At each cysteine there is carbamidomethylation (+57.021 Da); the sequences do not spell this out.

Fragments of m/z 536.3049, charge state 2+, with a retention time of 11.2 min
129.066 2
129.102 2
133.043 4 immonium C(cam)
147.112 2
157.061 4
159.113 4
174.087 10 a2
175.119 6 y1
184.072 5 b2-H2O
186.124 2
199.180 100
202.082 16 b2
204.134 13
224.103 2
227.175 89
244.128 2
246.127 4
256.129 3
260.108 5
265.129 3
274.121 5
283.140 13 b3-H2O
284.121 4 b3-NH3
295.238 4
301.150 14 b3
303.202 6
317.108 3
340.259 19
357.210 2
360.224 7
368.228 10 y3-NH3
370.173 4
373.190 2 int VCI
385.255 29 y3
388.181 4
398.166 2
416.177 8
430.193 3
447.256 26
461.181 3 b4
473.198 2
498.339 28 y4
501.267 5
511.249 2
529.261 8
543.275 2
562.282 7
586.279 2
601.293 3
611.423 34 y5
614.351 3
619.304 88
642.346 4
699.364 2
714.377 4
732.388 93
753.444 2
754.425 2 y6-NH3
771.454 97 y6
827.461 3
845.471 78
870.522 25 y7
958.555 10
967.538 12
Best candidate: NSVCIIPLR (almost certain)
Mods: only the fixed ones | Formula: C46H82N14O13S | Error: +4.3 ppm | Matched intensity: 31%

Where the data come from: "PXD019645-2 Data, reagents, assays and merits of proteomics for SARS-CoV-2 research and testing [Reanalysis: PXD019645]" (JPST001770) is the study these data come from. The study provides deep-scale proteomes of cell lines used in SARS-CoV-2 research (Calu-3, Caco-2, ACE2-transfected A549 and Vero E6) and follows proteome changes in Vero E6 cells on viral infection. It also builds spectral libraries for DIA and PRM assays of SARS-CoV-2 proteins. The digest was prepared with trypsin. Run on Orbitrap Fusion Lumos.